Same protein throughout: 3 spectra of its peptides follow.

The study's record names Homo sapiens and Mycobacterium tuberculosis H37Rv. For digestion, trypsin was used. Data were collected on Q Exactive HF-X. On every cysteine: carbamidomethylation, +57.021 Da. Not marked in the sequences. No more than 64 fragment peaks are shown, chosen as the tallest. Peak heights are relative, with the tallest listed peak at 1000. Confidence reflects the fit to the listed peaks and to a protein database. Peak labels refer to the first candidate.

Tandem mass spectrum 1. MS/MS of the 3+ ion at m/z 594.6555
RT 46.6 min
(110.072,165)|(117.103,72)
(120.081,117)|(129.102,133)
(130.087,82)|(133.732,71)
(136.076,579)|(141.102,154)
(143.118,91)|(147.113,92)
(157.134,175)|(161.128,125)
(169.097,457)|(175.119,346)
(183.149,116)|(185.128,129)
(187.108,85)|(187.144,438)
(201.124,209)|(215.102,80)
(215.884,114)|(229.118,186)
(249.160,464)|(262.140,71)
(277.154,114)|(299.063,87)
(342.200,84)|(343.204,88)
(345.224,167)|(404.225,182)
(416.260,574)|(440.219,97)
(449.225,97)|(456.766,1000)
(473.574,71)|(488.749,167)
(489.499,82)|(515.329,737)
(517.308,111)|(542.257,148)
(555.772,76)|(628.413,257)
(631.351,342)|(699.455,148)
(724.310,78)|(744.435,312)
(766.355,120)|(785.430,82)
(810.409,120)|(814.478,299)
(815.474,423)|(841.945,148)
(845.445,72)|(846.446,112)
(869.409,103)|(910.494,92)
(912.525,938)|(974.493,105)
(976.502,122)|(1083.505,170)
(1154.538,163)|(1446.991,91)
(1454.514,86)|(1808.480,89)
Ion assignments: y1 +R = 175.12, y3 +AV = 345.22, y4 +A = 416.26, y5 +V = 515.33, y6 +L = 628.41, y7 +A = 699.46, y8 +D = 814.48, y16²⁺ = 841.95, b2 +VD = 215.10, b7 = 810.41, b8²⁺ +S = 449.23, b10 +AD = 1083.51, b10²⁺ = 542.26, b11 +A = 1154.54, b8-H2O²⁺ = 440.22, a2 = 187.11
Call: VDDRPINSADALVAAVR
How sure: firm

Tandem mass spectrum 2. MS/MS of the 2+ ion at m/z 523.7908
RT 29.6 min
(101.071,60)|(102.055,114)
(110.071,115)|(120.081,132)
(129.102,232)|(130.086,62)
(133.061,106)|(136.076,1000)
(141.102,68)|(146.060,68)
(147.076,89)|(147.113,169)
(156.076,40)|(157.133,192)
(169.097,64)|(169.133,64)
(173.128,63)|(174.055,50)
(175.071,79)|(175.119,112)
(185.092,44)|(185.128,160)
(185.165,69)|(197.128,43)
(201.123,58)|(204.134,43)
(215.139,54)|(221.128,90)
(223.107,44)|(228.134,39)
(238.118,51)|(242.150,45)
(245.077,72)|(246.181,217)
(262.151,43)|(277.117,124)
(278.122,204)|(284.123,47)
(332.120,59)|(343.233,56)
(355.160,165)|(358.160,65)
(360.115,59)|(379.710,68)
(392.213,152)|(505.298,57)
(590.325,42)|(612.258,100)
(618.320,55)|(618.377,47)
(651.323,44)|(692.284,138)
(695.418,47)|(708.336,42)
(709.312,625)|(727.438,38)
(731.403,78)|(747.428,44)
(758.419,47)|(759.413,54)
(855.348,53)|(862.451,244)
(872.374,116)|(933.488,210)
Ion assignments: y1 +K = 147.11, y2 +G = 204.13, y4 +ST = 392.21, y5 +I = 505.30, y6 +L = 618.38, y7 +E = 747.43, y8 +D = 862.45, y9 +A = 933.49, b2 +IA = 185.13, y1-H2O = 129.10, y1-NH3 = 130.09, a2 = 157.13, E immonium = 102.06
Call: IADELISTGK
How sure: firm

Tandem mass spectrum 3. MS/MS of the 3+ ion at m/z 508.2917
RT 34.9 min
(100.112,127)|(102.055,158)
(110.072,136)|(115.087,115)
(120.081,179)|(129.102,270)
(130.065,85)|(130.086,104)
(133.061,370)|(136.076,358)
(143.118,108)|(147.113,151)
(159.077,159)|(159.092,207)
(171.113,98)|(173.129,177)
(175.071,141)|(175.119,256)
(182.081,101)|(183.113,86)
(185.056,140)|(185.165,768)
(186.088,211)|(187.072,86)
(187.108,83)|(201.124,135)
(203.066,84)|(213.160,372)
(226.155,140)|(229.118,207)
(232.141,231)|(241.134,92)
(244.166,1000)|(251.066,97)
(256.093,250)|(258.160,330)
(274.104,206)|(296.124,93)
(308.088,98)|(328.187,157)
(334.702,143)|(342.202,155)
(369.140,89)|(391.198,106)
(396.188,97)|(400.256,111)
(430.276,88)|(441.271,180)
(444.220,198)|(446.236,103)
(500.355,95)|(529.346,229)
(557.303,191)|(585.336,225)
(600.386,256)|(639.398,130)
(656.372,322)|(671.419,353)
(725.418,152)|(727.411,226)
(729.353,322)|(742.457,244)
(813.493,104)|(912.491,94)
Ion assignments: y1 +K = 147.11, y2 +P = 244.17, y4 +GV = 400.26, y6 +NA = 585.34, y7 +A = 656.37, y8 +A = 727.41, y11 +GGA = 912.49, b2 +IV = 213.16, b3 +E = 342.20, b4 +V = 441.27, b8 = 725.42, y1-H2O = 129.10, y1-NH3 = 130.09, y2-H2O = 226.16, a2 = 185.17, int(AGG) = 186.09, int(VEV) = 328.19, E immonium = 102.06
Call: IVEVVAGGAAANAGVPK
How sure: firm

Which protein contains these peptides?
Serine protease PepD (pepD, O53896, Mycobacterium tuberculosis).

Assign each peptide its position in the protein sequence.
IADELISTGK (364-373), IVEVVAGGAAANAGVPK (394-410), VDDRPINSADALVAAVR (417-433).

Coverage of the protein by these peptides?
Sequence coverage: 44/464 residues, 9%.